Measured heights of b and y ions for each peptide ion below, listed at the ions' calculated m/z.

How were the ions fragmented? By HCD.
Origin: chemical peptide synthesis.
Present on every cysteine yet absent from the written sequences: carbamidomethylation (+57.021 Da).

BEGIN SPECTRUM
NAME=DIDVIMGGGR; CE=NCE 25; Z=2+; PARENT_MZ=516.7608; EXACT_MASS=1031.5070
175.119 (I=2) [y1]
229.118 (I=35) [b2]
232.140 (I=1) [y2]
289.162 (I=5) [y3]
295.658 (I=1) [y6++]
344.145 (I=72) [b3]
345.192 (I=1) [y7++]
346.183 (I=39) [y4]
402.705 (I=1) [y8++]
443.214 (I=47) [b4]
477.224 (I=72) [y5]
556.298 (I=14) [b5]
590.308 (I=100) [y6]
687.338 (I=3) [b6]
689.376 (I=24) [y7]
744.360 (I=1) [b7]
804.403 (I=88) [y8]
END SPECTRUM

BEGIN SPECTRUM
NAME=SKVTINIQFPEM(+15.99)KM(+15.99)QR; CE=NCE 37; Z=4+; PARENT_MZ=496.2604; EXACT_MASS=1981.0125
175.119 (I=40) [y1]
216.134 (I=29) [b2]
303.178 (I=16) [y2]
315.203 (I=18) [b3]
317.818 (I=6) [y7+++]
322.192 (I=7) [b6++]
363.175 (I=15) [y5++]
378.734 (I=5) [b7++]
416.250 (I=50) [b4]
427.697 (I=8) [y6++]
447.221 (I=5) [y10+++]
450.213 (I=24) [y3]
476.223 (I=100) [y7++]
529.334 (I=28) [b5]
549.757 (I=44) [y8++]
578.308 (I=14) [y4]
643.377 (I=48) [b6]
670.328 (I=5) [y10++]
725.343 (I=12) [y5]
756.461 (I=11) [b7]
854.386 (I=15) [y6]
951.439 (I=28) [y7]
END SPECTRUM

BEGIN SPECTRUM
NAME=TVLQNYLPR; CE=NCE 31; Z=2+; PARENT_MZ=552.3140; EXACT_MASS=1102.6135
175.119 (I=4) [y1]
201.123 (I=48) [b2]
272.172 (I=29) [y2]
314.207 (I=5) [b3]
385.256 (I=13) [y3]
395.714 (I=4) [y6++]
442.266 (I=1) [b4]
452.256 (I=5) [y7++]
548.319 (I=16) [y4]
556.309 (I=1) [b5]
662.362 (I=67) [y5]
719.372 (I=1) [b6]
790.421 (I=56) [y6]
903.505 (I=100) [y7]
1002.573 (I=2) [y8]
END SPECTRUM

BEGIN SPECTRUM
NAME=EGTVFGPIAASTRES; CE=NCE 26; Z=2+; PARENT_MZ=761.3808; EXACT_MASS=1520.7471
187.071 (I=3) [b2]
288.119 (I=20) [b3]
387.187 (I=12) [b4]
391.194 (I=3) [y3]
466.246 (I=8) [y9++]
492.241 (I=6) [y4]
494.757 (I=3) [y10++]
534.256 (I=7) [b5]
568.291 (I=11) [y11++]
579.273 (I=15) [y5]
591.277 (I=3) [b6]
617.825 (I=6) [y12++]
650.310 (I=23) [y6]
708.859 (I=7) [b14++]
721.348 (I=28) [y7]
872.451 (I=3) [b9]
931.484 (I=48) [y9]
988.506 (I=100) [y10]
1135.574 (I=73) [y11]
1234.643 (I=7) [y12]
END SPECTRUM